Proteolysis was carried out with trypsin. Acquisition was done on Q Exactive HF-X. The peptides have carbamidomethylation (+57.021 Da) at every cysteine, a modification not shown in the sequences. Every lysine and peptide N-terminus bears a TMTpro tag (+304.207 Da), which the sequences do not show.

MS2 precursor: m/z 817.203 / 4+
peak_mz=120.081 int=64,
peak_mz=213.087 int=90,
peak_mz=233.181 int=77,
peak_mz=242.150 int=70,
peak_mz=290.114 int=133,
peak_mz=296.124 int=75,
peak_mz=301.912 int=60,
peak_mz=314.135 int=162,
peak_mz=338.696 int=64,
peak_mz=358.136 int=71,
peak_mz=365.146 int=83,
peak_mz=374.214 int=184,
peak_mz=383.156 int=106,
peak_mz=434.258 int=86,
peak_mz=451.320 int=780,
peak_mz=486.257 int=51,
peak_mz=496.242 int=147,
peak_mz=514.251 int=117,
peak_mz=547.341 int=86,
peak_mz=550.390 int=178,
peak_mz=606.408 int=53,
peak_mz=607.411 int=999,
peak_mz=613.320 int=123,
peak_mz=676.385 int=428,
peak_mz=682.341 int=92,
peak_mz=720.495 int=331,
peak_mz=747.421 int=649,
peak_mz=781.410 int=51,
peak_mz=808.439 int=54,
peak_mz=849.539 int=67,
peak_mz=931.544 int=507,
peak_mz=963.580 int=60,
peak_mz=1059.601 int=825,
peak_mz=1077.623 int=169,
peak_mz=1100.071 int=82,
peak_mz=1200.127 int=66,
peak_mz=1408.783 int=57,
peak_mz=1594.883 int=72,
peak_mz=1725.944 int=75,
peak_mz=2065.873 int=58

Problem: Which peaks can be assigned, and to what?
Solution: {"y3": 607.411, "b7": 1059.601, "y1": 451.320, "b4": 747.421, "b6": 931.544, "b3": 676.385, "y4": 720.495, "y2": 550.390, "y7": 1077.623, "internal-PDT": 314.135, "internal-PDTSLV": 613.320, "internal-PDTSL": 514.251, "internal-PD": 213.087, "b2": 547.341, "b1": 434.258, "internal-PDT-H2O": 296.124, "y12": 1594.883, "internal-NNE": 358.136, "internal-IQ": 242.150, "y5": 849.539, "y6": 963.580, "y10": 1408.783}

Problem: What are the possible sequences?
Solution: ELEAAIQPDTSLVSVMTVNNEIGVK, probability 99%

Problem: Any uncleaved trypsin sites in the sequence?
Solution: Missed sites: 0.

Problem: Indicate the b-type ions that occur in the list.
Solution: b1, b2, b3, b4, b6 and b7.

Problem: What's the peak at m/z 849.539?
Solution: The annotation at m/z 849.539 is y5, which stands for the last 5 residues (EIGVK), charge 1+.

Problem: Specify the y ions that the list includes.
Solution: y1, y2, y3, y4, y5, y6, y7, y10 and y12.